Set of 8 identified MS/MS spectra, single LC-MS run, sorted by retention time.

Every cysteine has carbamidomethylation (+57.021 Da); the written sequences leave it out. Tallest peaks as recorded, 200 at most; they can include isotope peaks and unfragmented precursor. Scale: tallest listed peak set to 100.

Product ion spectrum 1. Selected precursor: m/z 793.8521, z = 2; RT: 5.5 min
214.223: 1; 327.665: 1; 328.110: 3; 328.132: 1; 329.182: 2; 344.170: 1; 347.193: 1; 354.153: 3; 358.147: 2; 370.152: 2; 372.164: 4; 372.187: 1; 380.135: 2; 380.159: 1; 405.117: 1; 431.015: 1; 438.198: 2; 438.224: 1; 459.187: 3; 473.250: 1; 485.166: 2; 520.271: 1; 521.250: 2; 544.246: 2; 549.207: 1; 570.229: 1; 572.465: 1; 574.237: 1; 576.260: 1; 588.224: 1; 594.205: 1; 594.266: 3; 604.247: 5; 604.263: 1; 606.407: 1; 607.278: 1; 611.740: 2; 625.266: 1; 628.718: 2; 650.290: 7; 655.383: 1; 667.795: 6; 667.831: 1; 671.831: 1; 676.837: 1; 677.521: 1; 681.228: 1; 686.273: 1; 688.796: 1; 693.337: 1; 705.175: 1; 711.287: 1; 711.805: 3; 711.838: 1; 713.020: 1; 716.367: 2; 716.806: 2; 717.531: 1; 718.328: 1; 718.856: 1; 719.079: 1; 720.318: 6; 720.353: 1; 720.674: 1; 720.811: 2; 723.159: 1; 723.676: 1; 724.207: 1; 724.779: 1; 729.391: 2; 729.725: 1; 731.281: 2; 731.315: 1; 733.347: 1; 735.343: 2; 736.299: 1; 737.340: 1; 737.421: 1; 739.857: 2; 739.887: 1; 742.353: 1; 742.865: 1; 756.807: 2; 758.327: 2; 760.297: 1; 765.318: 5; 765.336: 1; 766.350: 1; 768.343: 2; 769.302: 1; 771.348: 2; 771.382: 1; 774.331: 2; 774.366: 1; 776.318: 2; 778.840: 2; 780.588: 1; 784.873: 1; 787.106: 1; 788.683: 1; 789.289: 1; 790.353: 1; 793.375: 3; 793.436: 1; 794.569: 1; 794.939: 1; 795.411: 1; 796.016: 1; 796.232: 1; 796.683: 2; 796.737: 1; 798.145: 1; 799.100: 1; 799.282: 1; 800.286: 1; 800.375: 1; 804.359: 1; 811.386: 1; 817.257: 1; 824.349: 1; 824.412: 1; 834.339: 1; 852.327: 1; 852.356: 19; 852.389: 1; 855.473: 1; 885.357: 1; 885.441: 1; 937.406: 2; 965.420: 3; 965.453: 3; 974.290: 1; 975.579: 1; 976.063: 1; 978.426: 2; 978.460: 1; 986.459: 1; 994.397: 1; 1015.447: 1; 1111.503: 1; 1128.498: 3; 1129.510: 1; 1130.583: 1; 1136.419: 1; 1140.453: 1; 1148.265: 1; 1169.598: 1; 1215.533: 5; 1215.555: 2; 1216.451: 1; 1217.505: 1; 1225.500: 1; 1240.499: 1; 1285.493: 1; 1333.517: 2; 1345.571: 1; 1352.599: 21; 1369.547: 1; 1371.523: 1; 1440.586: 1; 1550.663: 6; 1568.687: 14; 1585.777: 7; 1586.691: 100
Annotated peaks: y3+ at 347.193 | y6+ at 650.290 | y7+ at 765.318 | y8+ at 852.356 | y9+ at 965.453 | y10+ at 1128.498 | y11+ at 1215.533 | y12+ at 1352.599 | y13++ at 720.318 | b3+ at 372.164 | b6+ at 735.343 | b8+ at 937.406 | b10++ at 570.229 | b11+ at 1240.499 | b12+ at 1369.547 | b13+ at 1440.586 | b13++ at 720.811 | y3-H2O+ at 329.182 | y8-H2O+ at 834.339 | y12-H2O++ at 667.795 | b3-H2O+ at 354.153 | b5-H2O+ at 604.247 | b7-H2O+ at 804.359 | b11-H2O++ at 611.740 | b13-H2O++ at 711.805 | a3+ at 344.170 | prec+ at 1586.691 | y10+ 13C at 1129.510
Top hit: FSHSYLSDSDTEAK
Certainty: 0.99
Mass error: +0.0 ppm | From protein: Unconventional myosin-XVIIIa (Myo18a, Q9JMH9) | Observed mass: 1585.690 Da

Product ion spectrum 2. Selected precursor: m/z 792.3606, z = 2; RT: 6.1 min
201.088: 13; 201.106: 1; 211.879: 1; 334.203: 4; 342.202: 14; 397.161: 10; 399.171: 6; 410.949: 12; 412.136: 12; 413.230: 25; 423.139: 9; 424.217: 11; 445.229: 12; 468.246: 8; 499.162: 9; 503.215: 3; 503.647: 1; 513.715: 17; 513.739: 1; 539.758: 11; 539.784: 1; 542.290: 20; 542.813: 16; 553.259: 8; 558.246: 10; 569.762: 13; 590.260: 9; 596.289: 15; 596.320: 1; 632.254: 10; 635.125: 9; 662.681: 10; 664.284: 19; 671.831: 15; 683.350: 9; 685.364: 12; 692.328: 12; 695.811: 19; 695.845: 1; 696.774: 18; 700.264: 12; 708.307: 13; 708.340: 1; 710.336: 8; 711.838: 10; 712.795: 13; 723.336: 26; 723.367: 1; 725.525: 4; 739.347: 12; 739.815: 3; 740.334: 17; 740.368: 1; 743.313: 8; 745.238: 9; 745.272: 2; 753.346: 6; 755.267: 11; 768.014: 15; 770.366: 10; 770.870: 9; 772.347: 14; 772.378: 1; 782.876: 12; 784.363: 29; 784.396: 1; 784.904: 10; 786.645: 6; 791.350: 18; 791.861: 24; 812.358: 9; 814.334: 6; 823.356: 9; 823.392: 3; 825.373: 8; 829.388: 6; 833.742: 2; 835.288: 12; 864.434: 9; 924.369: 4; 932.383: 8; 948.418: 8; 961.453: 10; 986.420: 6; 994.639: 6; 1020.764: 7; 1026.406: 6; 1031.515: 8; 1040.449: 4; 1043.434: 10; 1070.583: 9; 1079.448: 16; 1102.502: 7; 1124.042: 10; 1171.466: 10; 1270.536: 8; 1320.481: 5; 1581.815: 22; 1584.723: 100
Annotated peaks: y3+ at 424.217 | y4+ at 553.259 | y6+ at 753.346 | y10+ at 1171.466 | y11+ at 1270.536 | y12++ at 692.328 | b2+ at 201.088 | b5+ at 542.290 | y7-NH3+ at 823.356
Top hit: EAIVESDSEAENYK
Certainty: 0.90
Mass error: +4.3 ppm | From protein: Intermembrane lipid transfer protein VPS13A (Vps13a, Q5H8C4) | Observed mass: 1582.707 Da

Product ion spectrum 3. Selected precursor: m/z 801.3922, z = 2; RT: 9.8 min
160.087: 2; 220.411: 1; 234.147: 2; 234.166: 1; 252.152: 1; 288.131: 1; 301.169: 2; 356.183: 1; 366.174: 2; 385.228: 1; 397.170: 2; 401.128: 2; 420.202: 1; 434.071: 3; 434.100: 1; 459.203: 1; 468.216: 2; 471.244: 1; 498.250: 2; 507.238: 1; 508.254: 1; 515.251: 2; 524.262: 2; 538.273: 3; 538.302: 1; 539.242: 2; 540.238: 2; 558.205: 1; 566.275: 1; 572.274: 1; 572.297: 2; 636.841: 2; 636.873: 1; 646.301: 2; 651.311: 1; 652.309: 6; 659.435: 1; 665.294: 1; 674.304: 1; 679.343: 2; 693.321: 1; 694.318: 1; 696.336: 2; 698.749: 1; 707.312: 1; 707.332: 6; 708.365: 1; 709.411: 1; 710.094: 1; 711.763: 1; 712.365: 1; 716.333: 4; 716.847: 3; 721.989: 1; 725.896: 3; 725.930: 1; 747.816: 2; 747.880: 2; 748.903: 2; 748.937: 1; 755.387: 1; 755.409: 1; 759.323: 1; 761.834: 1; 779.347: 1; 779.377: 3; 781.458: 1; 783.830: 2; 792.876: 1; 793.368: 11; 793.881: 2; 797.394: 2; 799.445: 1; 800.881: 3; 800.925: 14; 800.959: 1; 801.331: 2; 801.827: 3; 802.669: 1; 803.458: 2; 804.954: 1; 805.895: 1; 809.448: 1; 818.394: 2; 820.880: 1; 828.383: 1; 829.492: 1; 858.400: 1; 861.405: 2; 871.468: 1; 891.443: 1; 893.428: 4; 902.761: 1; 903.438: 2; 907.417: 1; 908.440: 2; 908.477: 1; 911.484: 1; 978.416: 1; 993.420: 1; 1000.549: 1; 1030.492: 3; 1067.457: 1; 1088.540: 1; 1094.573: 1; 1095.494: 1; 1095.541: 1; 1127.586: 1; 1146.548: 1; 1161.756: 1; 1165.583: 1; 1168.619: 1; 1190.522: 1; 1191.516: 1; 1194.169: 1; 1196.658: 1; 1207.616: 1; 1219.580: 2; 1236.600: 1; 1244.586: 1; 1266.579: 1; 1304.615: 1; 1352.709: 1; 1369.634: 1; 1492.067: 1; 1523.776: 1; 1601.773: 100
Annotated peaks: y2+ at 234.147 | y4+ at 420.202 | y5+ at 507.238 | y6+ at 693.321 | y8+ at 893.428 | y9+ at 1030.492 | y10+ at 1190.522 | y11++ at 652.309 | y12++ at 716.333 | b5+ at 572.297 | b9+ at 1095.541 | y12-H2O++ at 707.332 | b8-H2O+ at 891.443 | b11-NH3+ at 1236.600 | prec-NH3++ at 792.876 | prec+ at 1601.773 | y6+ 13C at 694.318 | y10+ 13C at 1191.516
Top hit: GIQLCHVTWSADSK
Certainty: 0.85
Other contenders: another sequence or form [0.15]
Mass error: +1.9 ppm | Observed mass: 1600.770 Da

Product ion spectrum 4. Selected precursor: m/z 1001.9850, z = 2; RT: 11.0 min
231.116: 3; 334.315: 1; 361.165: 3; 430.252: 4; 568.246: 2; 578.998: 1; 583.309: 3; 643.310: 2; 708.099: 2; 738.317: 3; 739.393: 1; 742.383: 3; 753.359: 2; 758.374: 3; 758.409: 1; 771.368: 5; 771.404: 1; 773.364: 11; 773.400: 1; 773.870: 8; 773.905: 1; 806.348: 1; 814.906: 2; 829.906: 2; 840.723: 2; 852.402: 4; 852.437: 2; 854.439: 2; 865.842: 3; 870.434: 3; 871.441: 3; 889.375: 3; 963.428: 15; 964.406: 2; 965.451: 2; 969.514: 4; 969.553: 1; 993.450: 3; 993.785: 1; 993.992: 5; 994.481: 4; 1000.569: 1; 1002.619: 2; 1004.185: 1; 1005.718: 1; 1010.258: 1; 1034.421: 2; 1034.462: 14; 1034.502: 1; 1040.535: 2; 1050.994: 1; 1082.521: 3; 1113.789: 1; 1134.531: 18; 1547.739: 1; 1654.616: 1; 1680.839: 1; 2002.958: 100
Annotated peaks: y8+ at 963.428 | y9+ at 1034.462 | y14++ at 773.364 | y15++ at 829.906 | b2+ at 231.116 | b7+ at 771.368 | b8+ at 870.434 | b9+ at 969.514 | b10+ at 1040.535 | y7-NH3+ at 889.375 | b7-H2O+ at 753.359 | b8-H2O+ at 852.437 | prec+ at 2002.958 | internal-PESVVA at 583.309 | y14++ 13C at 773.870 | b8+ 13C at 871.441
Top hit: VMNLPESVVAGTHYSQDR
Certainty: 0.90
Mass error: -1.2 ppm | From protein: Adenylate kinase 7 (Ak7, Q9D2H2) | Observed mass: 2001.955 Da

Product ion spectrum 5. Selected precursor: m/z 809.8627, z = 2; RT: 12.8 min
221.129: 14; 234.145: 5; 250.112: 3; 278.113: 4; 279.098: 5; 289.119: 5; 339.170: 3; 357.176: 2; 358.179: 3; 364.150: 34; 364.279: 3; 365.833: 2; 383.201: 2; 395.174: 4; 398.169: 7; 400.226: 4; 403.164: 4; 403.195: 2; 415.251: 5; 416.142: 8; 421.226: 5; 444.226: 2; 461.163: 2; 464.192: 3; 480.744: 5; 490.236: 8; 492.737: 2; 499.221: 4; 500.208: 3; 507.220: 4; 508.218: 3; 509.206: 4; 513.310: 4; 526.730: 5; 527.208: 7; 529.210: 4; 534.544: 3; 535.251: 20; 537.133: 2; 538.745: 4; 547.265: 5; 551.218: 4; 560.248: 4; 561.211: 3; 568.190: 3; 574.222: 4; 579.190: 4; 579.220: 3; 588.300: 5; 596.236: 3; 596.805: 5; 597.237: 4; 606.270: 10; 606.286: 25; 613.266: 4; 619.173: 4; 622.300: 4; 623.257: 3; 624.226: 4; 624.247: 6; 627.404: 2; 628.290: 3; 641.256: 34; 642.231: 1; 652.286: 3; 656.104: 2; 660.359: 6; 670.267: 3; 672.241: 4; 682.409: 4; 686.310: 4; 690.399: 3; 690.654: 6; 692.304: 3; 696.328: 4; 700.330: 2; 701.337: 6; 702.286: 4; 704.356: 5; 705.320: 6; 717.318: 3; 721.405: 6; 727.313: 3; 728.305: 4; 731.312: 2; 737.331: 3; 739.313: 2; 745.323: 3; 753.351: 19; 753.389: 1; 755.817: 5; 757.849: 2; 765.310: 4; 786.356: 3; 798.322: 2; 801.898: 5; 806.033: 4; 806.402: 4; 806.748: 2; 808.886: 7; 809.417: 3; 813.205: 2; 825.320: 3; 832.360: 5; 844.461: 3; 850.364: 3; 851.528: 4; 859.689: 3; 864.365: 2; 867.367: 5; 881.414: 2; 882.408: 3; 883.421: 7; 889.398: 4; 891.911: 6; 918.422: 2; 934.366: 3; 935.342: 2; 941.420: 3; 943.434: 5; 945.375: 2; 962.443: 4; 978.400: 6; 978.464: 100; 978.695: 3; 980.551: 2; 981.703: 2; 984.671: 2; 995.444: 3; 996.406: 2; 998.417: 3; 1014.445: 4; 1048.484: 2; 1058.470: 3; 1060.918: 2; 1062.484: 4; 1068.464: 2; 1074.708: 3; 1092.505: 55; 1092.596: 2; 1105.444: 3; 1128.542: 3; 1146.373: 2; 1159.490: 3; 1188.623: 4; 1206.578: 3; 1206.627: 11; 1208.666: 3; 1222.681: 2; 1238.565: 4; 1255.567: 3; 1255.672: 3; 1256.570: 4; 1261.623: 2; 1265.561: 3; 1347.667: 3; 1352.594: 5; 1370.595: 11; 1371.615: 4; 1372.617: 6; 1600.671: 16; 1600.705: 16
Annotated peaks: y2+ at 234.145 | y4+ at 535.251 | y5+ at 606.286 | y6+ at 753.351 | y7+ at 881.414 | y8+ at 978.464 | y9+ at 1092.505 | y10+ at 1255.567 | y10++ at 628.290 | y11+ at 1370.595 | b3+ at 364.150 | b4+ at 527.208 | b5+ at 641.256 | y3-NH3+ at 403.195 | y10-NH3+ at 1238.565 | y11-H2O+ at 1352.594 | b4-H2O+ at 509.206 | b5-H2O+ at 623.257 | b5-NH3+ at 624.226 | b8-NH3+ at 996.406 | a2+ at 221.129 | internal-YN at 278.113 | internal-DY at 279.098 | internal-PQFA at 444.226 | internal-PQFADW at 745.323 | y10+ 13C at 1256.570
Top hit: TFDYNPQFADWSK
Certainty: 0.99
Mass error: +0.5 ppm | From protein: Piwi-like protein 1 (Piwil1, Q9JMB7) | Observed mass: 1617.711 Da

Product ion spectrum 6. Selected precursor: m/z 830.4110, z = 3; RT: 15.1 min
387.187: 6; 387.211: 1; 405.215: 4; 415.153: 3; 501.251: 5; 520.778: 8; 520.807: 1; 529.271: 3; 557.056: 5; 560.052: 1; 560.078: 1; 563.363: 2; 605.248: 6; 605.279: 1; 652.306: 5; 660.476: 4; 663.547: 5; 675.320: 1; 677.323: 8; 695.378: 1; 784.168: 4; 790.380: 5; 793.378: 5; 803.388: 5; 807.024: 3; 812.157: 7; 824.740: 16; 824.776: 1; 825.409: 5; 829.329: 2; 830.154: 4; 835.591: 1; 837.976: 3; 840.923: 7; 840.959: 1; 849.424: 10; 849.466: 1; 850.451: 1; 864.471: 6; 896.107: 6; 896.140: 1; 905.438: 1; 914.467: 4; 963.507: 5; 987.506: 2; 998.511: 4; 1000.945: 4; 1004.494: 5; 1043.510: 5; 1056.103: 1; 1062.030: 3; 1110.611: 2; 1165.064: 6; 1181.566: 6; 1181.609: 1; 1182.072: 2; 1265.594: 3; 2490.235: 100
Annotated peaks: y5+ at 677.323 | y8++ at 520.778 | y14++ at 849.424 | b3+ at 405.215 | b7+ at 905.438 | b16++ at 963.507 | b17++ at 1043.510 | y3-NH3+ at 387.187 | y14-NH3++ at 840.923 | b8-NH3+ at 987.506 | prec-NH3+++ at 824.740
Top hit: KFECNLLVVCADHIILCQEK
Certainty: 0.90
Mass error: -6.6 ppm | From protein: Intraflagellar transport protein 122 homolog (Ift122, Q6NWV3) | Observed mass: 2488.211 Da

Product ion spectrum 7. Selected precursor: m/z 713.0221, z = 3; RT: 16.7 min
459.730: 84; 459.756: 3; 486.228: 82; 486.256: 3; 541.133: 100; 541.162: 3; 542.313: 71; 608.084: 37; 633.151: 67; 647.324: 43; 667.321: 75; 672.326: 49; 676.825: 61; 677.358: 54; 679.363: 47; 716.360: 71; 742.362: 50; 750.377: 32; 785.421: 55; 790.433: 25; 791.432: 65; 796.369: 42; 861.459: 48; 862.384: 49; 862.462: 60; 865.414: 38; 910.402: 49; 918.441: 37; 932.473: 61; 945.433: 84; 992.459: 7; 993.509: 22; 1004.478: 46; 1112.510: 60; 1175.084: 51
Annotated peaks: y6+ at 790.433 | y7+ at 861.459 | y11++ at 676.825 | b4+ at 486.228 | b6+ at 672.326 | b7+ at 785.421 | b8+ at 945.433 | b14++ at 796.369 | b16-H2O++ at 918.441
Top hit: NKQDVSLCSLMALMYVHK
Certainty: 0.90
Mass error: -4.0 ppm | From protein: Tetratricopeptide repeat protein 21B (Ttc21b, Q0HA38) | Observed mass: 2136.044 Da

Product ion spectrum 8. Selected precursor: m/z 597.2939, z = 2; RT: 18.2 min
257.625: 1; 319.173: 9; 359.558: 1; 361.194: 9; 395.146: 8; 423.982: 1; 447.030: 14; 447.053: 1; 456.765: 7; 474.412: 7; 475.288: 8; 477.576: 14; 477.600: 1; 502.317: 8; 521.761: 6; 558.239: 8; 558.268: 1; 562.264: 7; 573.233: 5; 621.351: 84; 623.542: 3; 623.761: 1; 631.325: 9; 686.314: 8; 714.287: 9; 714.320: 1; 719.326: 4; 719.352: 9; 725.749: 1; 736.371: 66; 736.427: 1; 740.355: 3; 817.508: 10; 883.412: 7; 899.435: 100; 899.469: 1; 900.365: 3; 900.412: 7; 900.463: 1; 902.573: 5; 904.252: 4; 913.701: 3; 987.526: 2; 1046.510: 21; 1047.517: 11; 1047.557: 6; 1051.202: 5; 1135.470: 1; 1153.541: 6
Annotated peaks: y2+ at 361.194 | y4+ at 621.351 | y5+ at 736.371 | y6+ at 899.435 | y7+ at 1046.510 | b4+ at 573.233 | y5-NH3+ at 719.352 | internal-DFLW at 562.264 | y7+ 13C at 1047.517
Top hit: FFYDFLWR
Certainty: 0.99
Mass error: +2.2 ppm | From protein: Testicular spindle-associated protein SHCBP1L (Shcbp1l, Q3TTP0) | Observed mass: 1192.573 Da

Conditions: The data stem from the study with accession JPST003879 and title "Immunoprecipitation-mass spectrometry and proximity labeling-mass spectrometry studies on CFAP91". The sample comes from Mus musculus. Anti-FLAG immunoprecipitation of testis lysates, or biotin proximity labelling (250 µM biotin, 16 h) of cauda epididymal sperm followed by streptavidin pull-down; nanoLC C18 reversed-phase coupled to a timsTOF Pro, Mascot/SwissProt search, Scaffold quantification. Recorded for this sample: method: nanoLC-MS/MS, timsTOF Pro. The digest was prepared with trypsin.